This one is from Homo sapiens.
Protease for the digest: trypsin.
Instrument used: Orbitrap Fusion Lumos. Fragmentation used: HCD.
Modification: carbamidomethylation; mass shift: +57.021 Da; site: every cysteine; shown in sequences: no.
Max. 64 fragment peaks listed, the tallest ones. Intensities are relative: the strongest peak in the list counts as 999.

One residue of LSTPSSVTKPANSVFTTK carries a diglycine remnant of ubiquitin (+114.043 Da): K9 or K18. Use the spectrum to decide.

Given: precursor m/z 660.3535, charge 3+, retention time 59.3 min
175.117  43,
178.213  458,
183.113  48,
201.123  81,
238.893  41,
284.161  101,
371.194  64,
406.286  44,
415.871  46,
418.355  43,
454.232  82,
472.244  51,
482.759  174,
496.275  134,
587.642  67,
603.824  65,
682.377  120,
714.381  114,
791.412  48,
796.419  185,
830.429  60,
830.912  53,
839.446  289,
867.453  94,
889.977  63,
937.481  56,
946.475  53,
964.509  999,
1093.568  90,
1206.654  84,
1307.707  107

K9 carries the modification: LSTPSSVTK[+114.0429]PANSVFTTK. The signal assigned to y9++ at 482.759, y4 at 496.275 and y9 at 964.509 is compatible with K9 and not with K18.

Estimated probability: 0.99
Peak identities:
- 496.275: y4
- 682.377: y6
- 796.419: y7
- 867.453: y8
- 964.509: y9
- 482.759: y9++
- 1206.654: y10
- 603.824: y10++
- 1307.707: y11
- 839.446: y15++
- 889.977: y16++
- 201.123: b2
- 830.429: y15-H2O++
- 183.113: b2-H2O
- 284.161: b3-H2O
- 371.194: internal-PSSV
- 714.381: internal-PSSVTK[+114.0429]